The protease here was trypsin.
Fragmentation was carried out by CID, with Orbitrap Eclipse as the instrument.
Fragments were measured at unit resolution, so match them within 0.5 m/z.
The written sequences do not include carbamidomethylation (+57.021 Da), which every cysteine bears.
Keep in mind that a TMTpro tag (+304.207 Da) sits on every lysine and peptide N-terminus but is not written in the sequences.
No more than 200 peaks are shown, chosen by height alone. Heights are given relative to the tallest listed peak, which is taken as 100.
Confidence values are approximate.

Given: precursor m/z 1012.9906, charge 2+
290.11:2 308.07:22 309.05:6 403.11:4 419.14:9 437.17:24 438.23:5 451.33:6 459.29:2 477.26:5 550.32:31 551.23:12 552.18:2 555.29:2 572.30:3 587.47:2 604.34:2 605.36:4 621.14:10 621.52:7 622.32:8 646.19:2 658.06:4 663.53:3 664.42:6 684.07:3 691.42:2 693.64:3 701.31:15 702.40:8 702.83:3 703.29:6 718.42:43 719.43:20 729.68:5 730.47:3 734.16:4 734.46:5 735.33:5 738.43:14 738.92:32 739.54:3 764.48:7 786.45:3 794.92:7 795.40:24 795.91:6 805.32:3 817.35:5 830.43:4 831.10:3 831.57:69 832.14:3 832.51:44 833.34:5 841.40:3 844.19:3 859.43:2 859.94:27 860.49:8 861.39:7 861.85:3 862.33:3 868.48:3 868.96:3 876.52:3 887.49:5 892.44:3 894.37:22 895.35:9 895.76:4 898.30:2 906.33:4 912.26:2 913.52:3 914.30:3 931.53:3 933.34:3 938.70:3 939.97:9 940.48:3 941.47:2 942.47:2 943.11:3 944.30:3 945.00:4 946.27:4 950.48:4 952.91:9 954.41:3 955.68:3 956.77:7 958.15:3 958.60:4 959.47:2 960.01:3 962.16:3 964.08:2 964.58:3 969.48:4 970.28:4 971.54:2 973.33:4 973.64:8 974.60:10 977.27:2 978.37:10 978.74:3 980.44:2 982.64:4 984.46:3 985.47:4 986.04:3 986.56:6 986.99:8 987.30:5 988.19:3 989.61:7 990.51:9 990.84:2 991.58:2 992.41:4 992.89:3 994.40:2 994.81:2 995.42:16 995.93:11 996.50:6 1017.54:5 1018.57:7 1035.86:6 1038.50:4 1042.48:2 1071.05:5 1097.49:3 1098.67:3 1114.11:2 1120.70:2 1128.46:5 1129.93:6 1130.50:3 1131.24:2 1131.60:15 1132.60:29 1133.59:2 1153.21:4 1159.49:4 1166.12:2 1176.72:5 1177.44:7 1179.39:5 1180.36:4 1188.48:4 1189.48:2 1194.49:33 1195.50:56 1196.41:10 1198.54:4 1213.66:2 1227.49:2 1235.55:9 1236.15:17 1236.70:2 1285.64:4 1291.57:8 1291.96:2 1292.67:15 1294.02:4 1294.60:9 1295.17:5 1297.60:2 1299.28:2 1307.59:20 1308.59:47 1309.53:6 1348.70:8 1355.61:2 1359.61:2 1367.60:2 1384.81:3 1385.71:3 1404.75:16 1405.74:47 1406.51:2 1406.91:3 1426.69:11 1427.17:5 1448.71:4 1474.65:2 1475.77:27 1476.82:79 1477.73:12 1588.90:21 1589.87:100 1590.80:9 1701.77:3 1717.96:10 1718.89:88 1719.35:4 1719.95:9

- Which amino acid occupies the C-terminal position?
  Glutamate [E].

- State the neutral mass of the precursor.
  The m/z less the proton mass (1.00728), all multiplied by 2, is 2023.967 Da.

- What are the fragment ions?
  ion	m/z
y2	308.07
y3	437.17
y4	550.32
y5	621.14
y7	894.37
y9	1194.49
y10	1307.59
b2	477.26
b3	605.36
b4	718.42
b5	831.57
b6	1017.54
b7	1131.60
b8	1291.57
b9	1404.75
b10	1475.77
b11	1588.90
b12	1717.96
y2-H2O	290.11
y3-H2O	419.14
y9-NH3	1177.44
b2-H2O	459.29
b4-NH3	701.31
a6	989.61
y3 iso1	438.23
y4 iso1	551.23
b4-NH3 iso1	702.40
b4 iso1	719.43
y7 iso1	895.35

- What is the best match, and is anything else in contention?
  GDQILWNCLALECE
Conf.: very strong, 99%

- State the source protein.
  Uncharacterized protein (KY5_6404c, A0A291QIL1), residues 62 to 75.